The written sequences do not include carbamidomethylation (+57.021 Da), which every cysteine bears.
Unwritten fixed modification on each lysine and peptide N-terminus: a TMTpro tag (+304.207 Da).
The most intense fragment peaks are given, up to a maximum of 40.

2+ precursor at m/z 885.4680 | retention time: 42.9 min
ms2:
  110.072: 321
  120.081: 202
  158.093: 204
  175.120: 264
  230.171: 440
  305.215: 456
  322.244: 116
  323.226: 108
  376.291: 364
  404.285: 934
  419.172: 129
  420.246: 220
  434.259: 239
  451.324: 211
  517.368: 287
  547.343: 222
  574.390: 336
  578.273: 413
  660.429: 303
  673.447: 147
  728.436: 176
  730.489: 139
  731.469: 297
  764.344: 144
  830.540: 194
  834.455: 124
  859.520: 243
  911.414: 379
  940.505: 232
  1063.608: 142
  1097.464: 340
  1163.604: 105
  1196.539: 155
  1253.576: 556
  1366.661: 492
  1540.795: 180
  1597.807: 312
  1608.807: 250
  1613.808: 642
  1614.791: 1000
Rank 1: VIGVGEFGEVCSGR
Reliability: confident, 99%
Other possibilities: -
Molecular formula: C70[13C]7H125N19[15N]2O24S
Calculated mass: 1768.9103 Da
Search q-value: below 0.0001
Organism: Mus musculus
Measured neutral mass: 1768.921 Da
Interpreted peaks: 404.285 (b(1)+) | 1253.576 (y(12)+) | 1366.661 (y(13)+) | 305.215 (whole tag) | 578.273 (y(5)+) | 911.414 (y(8)+) | 376.291 (a(1)+) | 1097.464 (y(10)+) | 574.390 (b(3)+) | 517.368 (b(2)+) | 175.120 (y(1)+) | 859.520 (b(6)+) | 158.093 (y(1)-NH3+) | 120.081 (immonium F) | 1196.539 (y(11)+) | 673.447 (b(4)+) | 764.344 (y(7)+) | 1063.608 (b(8)+) | 730.489 (b(5)+)

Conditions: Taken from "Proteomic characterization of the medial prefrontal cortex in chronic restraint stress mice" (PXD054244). Sample: Mus musculus. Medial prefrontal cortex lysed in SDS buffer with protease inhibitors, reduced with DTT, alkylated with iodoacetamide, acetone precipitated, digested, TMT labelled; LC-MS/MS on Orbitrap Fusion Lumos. The sample: material: medial prefrontal cortex. The proteins underwent trypsin digestion. The peptides were measured on Orbitrap Fusion Lumos.